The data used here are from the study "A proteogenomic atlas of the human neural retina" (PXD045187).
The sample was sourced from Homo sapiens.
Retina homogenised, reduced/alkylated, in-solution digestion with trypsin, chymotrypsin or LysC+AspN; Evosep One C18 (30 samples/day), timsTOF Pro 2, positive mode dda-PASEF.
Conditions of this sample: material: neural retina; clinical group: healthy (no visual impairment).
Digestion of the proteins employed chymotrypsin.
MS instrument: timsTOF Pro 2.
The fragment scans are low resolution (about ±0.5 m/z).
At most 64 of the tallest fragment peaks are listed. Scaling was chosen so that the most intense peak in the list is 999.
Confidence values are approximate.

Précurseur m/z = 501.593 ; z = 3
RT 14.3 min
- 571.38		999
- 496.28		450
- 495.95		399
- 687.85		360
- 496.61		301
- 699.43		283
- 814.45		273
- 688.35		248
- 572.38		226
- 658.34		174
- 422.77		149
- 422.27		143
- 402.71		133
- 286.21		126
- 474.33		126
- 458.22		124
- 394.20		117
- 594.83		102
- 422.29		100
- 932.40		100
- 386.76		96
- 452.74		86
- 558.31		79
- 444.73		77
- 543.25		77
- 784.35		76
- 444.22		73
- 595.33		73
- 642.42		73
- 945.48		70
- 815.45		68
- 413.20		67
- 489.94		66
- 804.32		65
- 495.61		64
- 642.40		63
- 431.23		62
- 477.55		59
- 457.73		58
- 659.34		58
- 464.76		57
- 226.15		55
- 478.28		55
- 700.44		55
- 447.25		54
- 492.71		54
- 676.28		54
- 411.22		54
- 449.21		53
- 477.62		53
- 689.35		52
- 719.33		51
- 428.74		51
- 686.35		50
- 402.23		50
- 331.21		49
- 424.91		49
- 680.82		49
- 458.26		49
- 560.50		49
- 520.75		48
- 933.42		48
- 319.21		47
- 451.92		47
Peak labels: 474.33 y4; 571.38 y5; 286.21 y5++; 642.42 y6; 699.43 y7; 814.45 y8; 945.48 y9; 594.83 y11++; 687.85 y13++; 558.31 b5; 804.32 b7; 402.71 b7++; 431.23 b8++; 932.40 b9; 686.35 b13++; 413.20 b4-NH3; 422.27 b8-H2O++; 495.95 p-H2O+++; 572.38 y5 isotope; 700.44 y7 isotope; 815.45 y8 isotope; 933.42 b9 isotope
Leading candidate: KGEDKMDGAPSRVL [confident, 99%]
PTMs: none
Elemental formula: C62H107N19O22S
Calculated monoisotopic mass: 1501.7559 Da
Protein's organism: Homo sapiens
Neutral mass: 1501.757 Da
Order not shown by the fragments: G2-E3, D4-K5, S11-V13